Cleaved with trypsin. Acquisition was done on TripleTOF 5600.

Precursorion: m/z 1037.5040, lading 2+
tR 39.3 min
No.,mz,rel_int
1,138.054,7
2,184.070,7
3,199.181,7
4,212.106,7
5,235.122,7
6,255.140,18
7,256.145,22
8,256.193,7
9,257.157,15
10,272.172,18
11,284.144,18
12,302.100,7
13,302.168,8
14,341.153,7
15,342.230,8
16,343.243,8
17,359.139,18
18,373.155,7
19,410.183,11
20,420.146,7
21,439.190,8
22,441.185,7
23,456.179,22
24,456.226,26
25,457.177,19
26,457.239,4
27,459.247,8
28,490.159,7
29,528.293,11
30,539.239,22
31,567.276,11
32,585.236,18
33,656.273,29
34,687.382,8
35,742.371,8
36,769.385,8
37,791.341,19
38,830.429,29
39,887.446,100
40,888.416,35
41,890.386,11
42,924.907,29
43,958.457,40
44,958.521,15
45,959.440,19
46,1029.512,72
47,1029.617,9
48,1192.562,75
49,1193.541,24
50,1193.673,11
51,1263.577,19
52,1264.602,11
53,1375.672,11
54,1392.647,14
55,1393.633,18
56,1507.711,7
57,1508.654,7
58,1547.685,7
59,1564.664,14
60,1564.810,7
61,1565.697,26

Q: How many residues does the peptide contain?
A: It has 21 residues.

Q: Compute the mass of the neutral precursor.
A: By the relation M = (m/z − 1.00728) × 2, M is 2072.993 Da.

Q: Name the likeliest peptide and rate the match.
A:
1) ILPWGDEAYAAGGSSAANAPR - 99%

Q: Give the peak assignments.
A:
a(2) 199.181
y(2)-NH3 255.140
int. PW-CO 256.145
y(2) 272.172
int. PW 284.144
int. GDE 302.100
int. WGD 359.139
y(4) 457.239
y(5) 528.293
int. PWGDE 585.236
int. PWGDEA 656.273
y(9) 830.429
y(10) 887.446
y(11) 958.457
y(12) 1029.512
y(13) 1192.562
y(14) 1263.577
y(15)-NH3 1375.672
y(15) 1392.647
y(15) 13C 1393.633
y(16) 1507.711
y(17)-NH3 1547.685
y(17) 1564.664